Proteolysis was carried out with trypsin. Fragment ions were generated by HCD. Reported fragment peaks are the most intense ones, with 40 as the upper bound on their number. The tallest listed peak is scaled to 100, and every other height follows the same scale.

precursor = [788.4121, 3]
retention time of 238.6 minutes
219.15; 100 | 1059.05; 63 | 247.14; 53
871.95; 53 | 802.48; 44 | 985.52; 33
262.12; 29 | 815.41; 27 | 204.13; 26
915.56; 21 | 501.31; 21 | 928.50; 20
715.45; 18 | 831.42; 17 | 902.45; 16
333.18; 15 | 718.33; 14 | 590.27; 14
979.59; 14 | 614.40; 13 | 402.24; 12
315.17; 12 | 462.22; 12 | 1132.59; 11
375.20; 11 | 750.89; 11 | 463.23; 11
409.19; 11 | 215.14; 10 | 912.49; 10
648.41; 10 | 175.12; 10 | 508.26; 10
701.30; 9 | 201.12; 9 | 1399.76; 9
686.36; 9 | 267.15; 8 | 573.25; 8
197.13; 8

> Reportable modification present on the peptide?
Nope.

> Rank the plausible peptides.
VFFNILEEARELALQQEEGK
Estimated probability: 0.99

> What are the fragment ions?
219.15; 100 a2 | 1059.05; 63 y18(2+) | 247.14; 53 b2
871.95; 53 y15(2+) | 802.48; 44 n/a | 985.52; 33 y17(2+)
262.12; 29 internal-FN | 815.41; 27 y14(2+) | 204.13; 26 y2
915.56; 21 n/a | 501.31; 21 n/a | 928.50; 20 y16(2+)
715.45; 18 n/a | 831.42; 17 y7 | 902.45; 16 y8
333.18; 15 y3 | 718.33; 14 y6 | 590.27; 14 y5
979.59; 14 n/a | 614.40; 13 n/a | 402.24; 12 n/a
315.17; 12 y3-H2O | 462.22; 12 y4 | 1132.59; 11 y19(2+)
375.20; 11 internal-FNI | 750.89; 11 y13(2+) | 463.23; 11 n/a
409.19; 11 internal-FFN | 215.14; 10 n/a | 912.49; 10 n/a
648.41; 10 n/a | 175.12; 10 n/a | 508.26; 10 b4
701.30; 9 n/a | 201.12; 9 n/a | 1399.76; 9 n/a
686.36; 9 y12(2+) | 267.15; 8 n/a | 573.25; 8 y5-NH3
197.13; 8 n/a

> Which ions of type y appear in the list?
y2, y3, y4, y5, y6, y7, y8, y12, y13, y14, y15, y16, y17, y18 and y19.

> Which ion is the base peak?
The signal at m/z 219.15 is annotated a2: the first 2 residues (VF), charge 1+, minus CO.

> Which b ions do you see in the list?
b2 and b4.